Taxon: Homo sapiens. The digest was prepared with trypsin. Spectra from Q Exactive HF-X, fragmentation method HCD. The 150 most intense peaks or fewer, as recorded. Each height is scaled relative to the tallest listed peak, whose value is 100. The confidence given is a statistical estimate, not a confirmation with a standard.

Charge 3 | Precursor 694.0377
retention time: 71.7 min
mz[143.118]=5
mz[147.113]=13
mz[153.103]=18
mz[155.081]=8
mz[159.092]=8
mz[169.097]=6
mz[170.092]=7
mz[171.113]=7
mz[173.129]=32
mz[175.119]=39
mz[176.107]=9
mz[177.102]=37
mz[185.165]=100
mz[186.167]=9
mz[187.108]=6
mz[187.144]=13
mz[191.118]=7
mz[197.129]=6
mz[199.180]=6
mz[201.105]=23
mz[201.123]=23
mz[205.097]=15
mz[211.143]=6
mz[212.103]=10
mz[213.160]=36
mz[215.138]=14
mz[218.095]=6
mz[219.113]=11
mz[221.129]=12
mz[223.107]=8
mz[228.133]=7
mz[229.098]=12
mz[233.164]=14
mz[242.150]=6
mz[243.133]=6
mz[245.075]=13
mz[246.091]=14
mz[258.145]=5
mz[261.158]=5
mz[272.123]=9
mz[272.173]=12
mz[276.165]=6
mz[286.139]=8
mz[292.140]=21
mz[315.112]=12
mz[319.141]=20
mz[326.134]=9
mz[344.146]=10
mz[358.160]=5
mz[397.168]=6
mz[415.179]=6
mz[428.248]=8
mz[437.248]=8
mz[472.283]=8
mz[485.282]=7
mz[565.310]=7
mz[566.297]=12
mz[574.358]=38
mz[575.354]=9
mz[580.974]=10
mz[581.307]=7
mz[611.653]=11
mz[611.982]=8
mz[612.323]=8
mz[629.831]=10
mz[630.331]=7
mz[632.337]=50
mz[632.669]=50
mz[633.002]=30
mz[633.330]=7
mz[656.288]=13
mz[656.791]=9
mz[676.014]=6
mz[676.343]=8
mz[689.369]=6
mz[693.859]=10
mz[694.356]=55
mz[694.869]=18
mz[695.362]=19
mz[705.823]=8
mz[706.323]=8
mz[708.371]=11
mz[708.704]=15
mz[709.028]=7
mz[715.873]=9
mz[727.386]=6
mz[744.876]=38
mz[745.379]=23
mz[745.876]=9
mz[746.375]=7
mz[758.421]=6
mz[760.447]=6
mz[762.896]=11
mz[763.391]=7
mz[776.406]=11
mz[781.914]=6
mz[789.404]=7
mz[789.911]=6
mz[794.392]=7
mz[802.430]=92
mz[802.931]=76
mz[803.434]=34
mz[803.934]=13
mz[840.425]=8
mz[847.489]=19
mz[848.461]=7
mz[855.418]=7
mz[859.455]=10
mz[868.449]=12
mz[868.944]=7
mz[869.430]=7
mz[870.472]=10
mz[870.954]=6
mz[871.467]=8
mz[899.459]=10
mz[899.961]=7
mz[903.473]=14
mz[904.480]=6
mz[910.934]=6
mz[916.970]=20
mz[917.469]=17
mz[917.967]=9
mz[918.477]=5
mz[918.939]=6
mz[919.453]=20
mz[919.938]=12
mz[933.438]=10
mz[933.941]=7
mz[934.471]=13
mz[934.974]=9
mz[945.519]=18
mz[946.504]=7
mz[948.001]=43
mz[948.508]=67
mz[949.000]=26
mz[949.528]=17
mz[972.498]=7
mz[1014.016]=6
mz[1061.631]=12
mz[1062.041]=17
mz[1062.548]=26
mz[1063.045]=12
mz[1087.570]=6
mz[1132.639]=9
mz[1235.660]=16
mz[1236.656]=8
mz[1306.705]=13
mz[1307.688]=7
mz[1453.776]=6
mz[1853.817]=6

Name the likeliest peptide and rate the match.
VIEDVAFACALTSSVPTTKK
Estimated probability: 99%

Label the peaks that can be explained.
  147.113 y1
  185.165 a2
  186.167 a2 isotope
  213.160 b2
  574.358 y5
  727.386 y14++
  760.447 y7
  762.896 y15++
  763.391 y15++ isotope
  847.489 y8
  934.471 y18++
  934.974 y18++ isotope
  1061.631 y10
  1132.639 y11
  1235.660 y12
  1236.656 y12 isotope
  1306.705 y13
  1453.776 y14